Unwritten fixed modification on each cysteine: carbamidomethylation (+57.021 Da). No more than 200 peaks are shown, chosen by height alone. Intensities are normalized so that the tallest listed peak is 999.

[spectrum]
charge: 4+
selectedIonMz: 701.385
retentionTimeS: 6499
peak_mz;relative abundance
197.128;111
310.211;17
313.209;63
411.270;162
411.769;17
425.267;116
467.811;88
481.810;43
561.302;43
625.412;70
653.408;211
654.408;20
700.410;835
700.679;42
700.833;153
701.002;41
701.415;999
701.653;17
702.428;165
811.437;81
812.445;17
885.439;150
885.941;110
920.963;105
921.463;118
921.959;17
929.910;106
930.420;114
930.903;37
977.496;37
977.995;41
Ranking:
  RSAKPIPVIAGTGANSTAEAVHLTQNAK (prob. 0.60)
Annotated peaks:
* 197.128 = internal-PV
* 310.211 = internal-IPV
* 425.267 = b8^2+
* 481.810 = b9^2+
* 561.302 = y5
* 625.412 = a6
* 653.408 = b6
* 654.408 = b6 isotope
* 811.437 = y7
* 812.445 = y7 isotope
* 885.439 = y18^2+
* 885.941 = y18^2+ isotope
* 920.963 = y19^2+
* 921.463 = y19^2+ isotope
* 921.959 = y19^2+ 2nd isotope
* 977.496 = y20^2+
* 977.995 = y20^2+ isotope

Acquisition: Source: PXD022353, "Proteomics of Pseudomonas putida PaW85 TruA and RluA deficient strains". Sample: Pseudomonas putida KT2440. Conditions of this sample: strain: PaW85 (KT2440 isogenic); material: whole cells; genotype: truA deletion; medium: M9 glucose + casamino acids; time: mid-log phase. Protease used: trypsin. MS/MS acquired on LTQ Orbitrap XL.